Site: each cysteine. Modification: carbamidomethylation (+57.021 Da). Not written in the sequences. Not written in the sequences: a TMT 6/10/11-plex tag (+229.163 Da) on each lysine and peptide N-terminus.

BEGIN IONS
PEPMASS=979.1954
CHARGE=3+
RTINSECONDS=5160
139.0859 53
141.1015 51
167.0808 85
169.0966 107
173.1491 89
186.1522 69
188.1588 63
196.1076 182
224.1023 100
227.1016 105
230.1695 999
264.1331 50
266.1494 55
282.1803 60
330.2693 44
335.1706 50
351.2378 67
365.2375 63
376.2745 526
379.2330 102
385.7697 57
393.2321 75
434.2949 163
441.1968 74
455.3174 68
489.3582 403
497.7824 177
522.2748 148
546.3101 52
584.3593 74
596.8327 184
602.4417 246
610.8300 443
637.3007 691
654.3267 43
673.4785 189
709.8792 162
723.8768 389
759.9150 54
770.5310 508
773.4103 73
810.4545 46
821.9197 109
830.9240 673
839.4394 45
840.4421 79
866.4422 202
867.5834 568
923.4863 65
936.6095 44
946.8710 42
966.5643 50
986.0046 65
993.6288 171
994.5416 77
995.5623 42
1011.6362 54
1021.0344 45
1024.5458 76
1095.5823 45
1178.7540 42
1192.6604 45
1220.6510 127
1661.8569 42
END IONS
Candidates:
- YEDKPEPEVDALGS[Phospho]PPALLK - very high
Mods: phosphorylation on S14; Molecular formula: C122[13C]12H215N25[15N]3O42P; Theoretical neutral mass: 2934.5600 Da; Bond coverage: 16 of 19; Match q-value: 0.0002; Protein match: Very large A-kinase anchor protein (CRYBG3, Q68DQ2); Residues: 918-937; Measured neutral mass: 2934.564 Da; Residues the ladder does not order: P7-E8, L12-S14
Peak annotations: 230.1695 (whole tag), 637.3007 (b3+), 830.9240 (b10++), 867.5834 (y6+), 376.2745 (y1+), 770.5310 (y5+), 610.8300 (b6++), 489.3582 (y2+), 723.8768 (b8++), 602.4417 (y3+), 866.4422 (b11++), 673.4785 (y4+), 497.7824 (b4++), 993.6288 (y8-H3PO4+), 434.2949 (y6++), 522.2748 (b2+), 1220.6510 (b6+), 821.9197 (b10-H2O++), 169.0966 (int. PA), 227.1016 (int. PE), 379.2330 (int. PPAL), 393.2321 (b1+), 441.1968 (int. PEVD), 584.3593 (int. KPE), 773.4103 (b9++), 455.3174 (int. KP), 986.0046 (b14-H3PO4++), 365.2375 (a1+), 282.1803 (int. PAL), 385.7697 (y5++), 266.1494 (int. PPA), 546.3101 (b5++), 141.1015 (int. PA-CO), 1192.6604 (a6+), 936.6095 (y7-H3PO4+)

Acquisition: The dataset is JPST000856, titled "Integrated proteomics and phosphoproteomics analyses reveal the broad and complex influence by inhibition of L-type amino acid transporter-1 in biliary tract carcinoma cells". The specimen is from Homo sapiens. Conditions of this sample: strain: HuCCT1; material: biliary tract cancer cells; extract: IMAC phosphopeptide enrichment. Digestion protease: trypsin. These spectra were measured on Q Exactive.